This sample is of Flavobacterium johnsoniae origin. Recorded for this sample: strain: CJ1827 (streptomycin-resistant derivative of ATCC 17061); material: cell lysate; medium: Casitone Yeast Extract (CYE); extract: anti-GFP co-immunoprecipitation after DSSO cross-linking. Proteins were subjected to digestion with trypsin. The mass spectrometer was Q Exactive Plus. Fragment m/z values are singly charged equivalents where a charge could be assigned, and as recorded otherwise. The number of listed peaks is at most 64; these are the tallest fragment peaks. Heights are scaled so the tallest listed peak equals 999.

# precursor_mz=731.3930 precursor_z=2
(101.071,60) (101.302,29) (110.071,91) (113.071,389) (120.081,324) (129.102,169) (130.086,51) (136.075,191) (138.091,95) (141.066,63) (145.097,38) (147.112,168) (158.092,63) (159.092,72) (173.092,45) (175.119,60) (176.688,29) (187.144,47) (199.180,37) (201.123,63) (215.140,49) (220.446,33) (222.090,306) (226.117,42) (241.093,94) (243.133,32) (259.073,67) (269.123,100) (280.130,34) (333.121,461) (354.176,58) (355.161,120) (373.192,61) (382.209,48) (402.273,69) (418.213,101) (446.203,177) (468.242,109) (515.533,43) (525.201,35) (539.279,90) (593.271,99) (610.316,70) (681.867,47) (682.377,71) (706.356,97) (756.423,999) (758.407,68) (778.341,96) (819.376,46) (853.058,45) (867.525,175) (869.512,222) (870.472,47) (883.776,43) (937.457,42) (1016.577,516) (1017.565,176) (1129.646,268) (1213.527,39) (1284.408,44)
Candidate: (cam)-M(ox)QIFLPQELAAK - 70%
Measured neutral mass: 1460.771 Da
Peak identities: 101.071 -> immonium Q | 120.081 -> immonium F | 129.102 -> y1-H2O | 130.086 -> y1-NH3 | 147.112 -> y1 | 201.123 -> y2-NH3 | 215.140 -> EL-CO internal | 226.117 -> PQ internal | 243.133 -> EL internal | 269.123 -> b2-CH4SO | 333.121 -> b2 | 355.161 -> PQE internal | 382.209 -> b3-CH4SO | 402.273 -> y4 | 418.213 -> a3 | 446.203 -> b3 | 468.242 -> LPQE internal | 539.279 -> PQELA internal | 593.271 -> b4 | 610.316 -> PQELAA internal | 706.356 -> b5 | 756.423 -> y7 | 869.512 -> y8 | 1016.577 -> y9 | 1129.646 -> y10